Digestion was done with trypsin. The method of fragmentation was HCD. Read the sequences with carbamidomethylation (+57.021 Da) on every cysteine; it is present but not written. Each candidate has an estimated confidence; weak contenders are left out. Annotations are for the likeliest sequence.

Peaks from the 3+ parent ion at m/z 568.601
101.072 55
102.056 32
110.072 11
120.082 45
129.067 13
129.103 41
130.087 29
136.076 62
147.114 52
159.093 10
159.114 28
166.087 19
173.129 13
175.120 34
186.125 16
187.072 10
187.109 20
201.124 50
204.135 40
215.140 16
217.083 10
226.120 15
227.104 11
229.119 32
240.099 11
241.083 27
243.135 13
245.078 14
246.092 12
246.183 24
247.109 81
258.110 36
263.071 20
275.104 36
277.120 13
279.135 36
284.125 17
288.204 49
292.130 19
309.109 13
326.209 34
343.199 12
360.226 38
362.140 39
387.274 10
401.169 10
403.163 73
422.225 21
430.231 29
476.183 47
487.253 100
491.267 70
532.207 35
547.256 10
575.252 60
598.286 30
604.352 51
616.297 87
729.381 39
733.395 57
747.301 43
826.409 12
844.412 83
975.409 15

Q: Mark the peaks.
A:
102.06,imm(E)
129.10,y1-H2O
130.09,y1-NH3
147.11,y1
186.13,y2-H2O
187.11,y2-NH3
204.14,y2
263.07,b2
284.13,int. EGP
362.14,b3
401.17,int. GDID
430.23,y4
476.18,b4
487.25,y5
547.26,a5
575.25,b5
598.29,y6-H2O
616.30,y6
729.38,y7
747.30,b7
844.41,y8
975.41,b9

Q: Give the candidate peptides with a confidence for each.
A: M[+15.9949]DVNVGDIDIEGPEGK [confident, 99%]

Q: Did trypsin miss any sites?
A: There are none.